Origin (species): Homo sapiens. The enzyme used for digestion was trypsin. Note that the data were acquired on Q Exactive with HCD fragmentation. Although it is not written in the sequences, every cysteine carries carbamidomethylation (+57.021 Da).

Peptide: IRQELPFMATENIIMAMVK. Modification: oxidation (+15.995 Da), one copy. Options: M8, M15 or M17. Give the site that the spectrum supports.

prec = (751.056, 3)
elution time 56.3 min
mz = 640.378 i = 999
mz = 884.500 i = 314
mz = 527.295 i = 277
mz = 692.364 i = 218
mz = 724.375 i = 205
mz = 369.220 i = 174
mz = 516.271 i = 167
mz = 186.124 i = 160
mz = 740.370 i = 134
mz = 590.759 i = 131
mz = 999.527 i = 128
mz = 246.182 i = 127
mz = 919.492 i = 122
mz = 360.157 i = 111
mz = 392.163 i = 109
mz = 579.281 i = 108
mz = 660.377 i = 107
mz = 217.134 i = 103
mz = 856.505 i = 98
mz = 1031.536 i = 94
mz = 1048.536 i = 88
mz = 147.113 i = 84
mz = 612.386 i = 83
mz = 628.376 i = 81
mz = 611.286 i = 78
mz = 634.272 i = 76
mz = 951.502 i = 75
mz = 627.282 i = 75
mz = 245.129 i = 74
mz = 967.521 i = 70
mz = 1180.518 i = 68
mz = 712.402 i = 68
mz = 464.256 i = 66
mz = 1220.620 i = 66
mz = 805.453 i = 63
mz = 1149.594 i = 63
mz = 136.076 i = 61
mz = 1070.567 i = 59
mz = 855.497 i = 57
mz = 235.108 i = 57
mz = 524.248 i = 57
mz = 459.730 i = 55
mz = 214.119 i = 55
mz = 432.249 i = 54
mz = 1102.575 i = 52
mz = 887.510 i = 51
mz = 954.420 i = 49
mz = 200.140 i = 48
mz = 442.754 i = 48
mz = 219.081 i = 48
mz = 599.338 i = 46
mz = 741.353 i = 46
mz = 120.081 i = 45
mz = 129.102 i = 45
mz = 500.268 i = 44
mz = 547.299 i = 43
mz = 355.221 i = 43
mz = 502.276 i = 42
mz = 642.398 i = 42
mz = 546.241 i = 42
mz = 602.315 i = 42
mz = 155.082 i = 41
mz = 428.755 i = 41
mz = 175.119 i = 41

Checked against b(8)++ at 516.271, b(8) at 1031.536 and y(10) at 1149.594: M8 fits, no fit for M15. With the modification on M8 there is a fit to b(8)++ at 516.271, b(8) at 1031.536 and y(10) at 1149.594; with it on M17 there is not. Position of the modification: M8. Written out: IRQELPFM[+15.9949]ATENIIMAMVK.

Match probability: 90%
Interpreted peaks:
ion	m/z
b(5)	640.378
b(7)	884.500
b(4)	527.295
b(6)++	369.220
b(8)++	516.271
y(2)	246.182
int PFM[+15.9949]	392.163
int PF-CO	217.134
a(7)	856.505
b(8)	1031.536
y(1)	147.113
a(5)	612.386
int PF	245.129
y(10)	1149.594
b(9)	1102.575
b(7)++	442.754
int M[+15.9949]A	219.081
imm. F	120.081
y(1)-H2O	129.102
b(10)++	602.315